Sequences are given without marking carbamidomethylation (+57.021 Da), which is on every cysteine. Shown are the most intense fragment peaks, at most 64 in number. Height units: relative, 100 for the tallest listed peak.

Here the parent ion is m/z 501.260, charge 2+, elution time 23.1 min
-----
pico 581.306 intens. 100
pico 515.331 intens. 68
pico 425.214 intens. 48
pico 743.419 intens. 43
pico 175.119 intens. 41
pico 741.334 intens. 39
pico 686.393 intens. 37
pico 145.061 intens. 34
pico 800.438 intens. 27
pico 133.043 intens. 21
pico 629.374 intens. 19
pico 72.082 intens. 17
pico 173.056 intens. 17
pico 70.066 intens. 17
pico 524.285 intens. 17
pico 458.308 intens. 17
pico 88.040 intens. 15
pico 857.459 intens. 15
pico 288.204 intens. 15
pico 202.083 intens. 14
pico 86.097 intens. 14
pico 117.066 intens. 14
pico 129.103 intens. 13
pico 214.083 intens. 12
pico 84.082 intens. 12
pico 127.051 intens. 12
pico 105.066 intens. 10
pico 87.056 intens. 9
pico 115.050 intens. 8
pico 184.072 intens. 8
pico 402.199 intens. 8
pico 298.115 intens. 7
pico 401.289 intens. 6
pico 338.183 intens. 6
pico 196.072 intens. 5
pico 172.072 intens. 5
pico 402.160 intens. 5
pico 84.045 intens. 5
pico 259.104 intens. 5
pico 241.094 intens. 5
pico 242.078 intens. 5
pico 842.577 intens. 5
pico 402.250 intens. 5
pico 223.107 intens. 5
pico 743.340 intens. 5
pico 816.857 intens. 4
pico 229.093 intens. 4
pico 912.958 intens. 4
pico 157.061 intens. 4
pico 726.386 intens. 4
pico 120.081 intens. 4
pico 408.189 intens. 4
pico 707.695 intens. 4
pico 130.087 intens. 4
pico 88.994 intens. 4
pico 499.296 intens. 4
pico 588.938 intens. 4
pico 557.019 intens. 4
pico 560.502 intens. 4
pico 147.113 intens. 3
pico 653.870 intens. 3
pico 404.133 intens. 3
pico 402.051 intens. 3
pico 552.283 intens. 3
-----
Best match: SGGGGGNGGLIR
Est. probability: 99%
Calculated mass: 1000.5050 Da
Explained intensity: 49%
Backbone bonds with an ion: 10 of 11
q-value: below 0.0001
Order taken from the database: S1-G2
Peak labels: 86.097 L/I immonium; 87.056 N immonium; 115.050 GG internal; 117.066 a2+; 127.051 b2-H2O+; 145.061 b2+; 172.072 GN internal; 175.119 y1+; 184.072 b3-H2O+; 202.083 b3+; 229.093 GGN internal; 241.094 b4-H2O+; 259.104 b4+; 288.204 y2+; 298.115 b5-H2O+; 401.289 y3+; 458.308 y4+; 515.331 y5+; 629.374 y6+; 686.393 y7+; 726.386 y8-NH3+; 743.419 y8+; 800.438 y9+; 857.459 y10+
Likely interfering peptide: DGSCGVSYR [z=2] - 173.056 b2+; 338.183 y2+; 425.214 y3+; 524.285 y4+; 581.306 y5+; 741.334 y6+

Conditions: Material from Schistosoma mansoni was analysed. Recorded for this sample: material: esophageal fragment; time: adult, 45 days after mouse infection. Peptides were produced with trypsin as the protease.